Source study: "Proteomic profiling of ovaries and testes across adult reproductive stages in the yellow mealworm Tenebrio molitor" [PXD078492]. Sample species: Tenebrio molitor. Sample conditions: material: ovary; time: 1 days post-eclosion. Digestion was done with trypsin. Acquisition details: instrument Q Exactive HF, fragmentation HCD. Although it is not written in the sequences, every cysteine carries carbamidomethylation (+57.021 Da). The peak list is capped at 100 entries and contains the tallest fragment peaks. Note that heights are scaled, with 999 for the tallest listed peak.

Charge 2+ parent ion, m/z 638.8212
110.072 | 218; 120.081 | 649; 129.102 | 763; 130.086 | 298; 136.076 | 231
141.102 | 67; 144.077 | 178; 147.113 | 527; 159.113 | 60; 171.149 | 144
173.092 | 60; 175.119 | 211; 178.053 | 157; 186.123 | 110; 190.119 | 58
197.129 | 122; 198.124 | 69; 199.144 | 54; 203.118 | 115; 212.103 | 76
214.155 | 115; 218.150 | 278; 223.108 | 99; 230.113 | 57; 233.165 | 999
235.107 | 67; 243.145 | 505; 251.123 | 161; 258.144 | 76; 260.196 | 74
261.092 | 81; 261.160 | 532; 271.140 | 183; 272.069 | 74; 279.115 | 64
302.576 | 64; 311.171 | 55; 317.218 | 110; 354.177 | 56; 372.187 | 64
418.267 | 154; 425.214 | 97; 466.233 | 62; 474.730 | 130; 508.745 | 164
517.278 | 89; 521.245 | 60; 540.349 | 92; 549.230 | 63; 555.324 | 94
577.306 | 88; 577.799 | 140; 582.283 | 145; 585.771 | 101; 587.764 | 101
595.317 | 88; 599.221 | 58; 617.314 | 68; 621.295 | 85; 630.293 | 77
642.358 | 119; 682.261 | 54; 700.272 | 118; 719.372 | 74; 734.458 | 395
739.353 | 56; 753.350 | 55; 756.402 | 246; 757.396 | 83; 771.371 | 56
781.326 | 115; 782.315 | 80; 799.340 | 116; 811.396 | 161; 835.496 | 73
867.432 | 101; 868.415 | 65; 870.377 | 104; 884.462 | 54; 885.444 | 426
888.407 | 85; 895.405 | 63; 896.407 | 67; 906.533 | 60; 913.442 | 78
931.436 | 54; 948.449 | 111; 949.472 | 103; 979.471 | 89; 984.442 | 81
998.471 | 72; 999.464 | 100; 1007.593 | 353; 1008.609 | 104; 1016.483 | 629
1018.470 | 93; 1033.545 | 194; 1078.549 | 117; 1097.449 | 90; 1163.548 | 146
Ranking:
1. IFMENSHTVAK - 99%
Calculated mass: 1275.6282 Da
Error: -0.2 ppm
Backbone bonds with an ion: 10 of 10
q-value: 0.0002
Measured neutral mass: 1275.628 Da
Order not shown by the fragments: none
Ions assigned: 110.07 immonium H; 120.08 immonium F; 129.10 y1-H2O; 130.09 y1-NH3; 147.11 y1; 218.15 y2; 233.17 a2; 251.12 int. FM-CO; 261.09 int. ME; 261.16 b2; 279.12 int. FM; 317.22 y3; 418.27 y4; 425.21 int. SHTV; 508.75 y9 2+; 521.25 b4; 555.32 y5; 582.28 y10 2+; 642.36 y6; 756.40 y7; 867.43 y8-H2O; 868.42 y8-NH3; 885.44 y8; 998.47 y9-H2O; 999.46 y9-NH3; 1016.48 y9; 1163.55 y10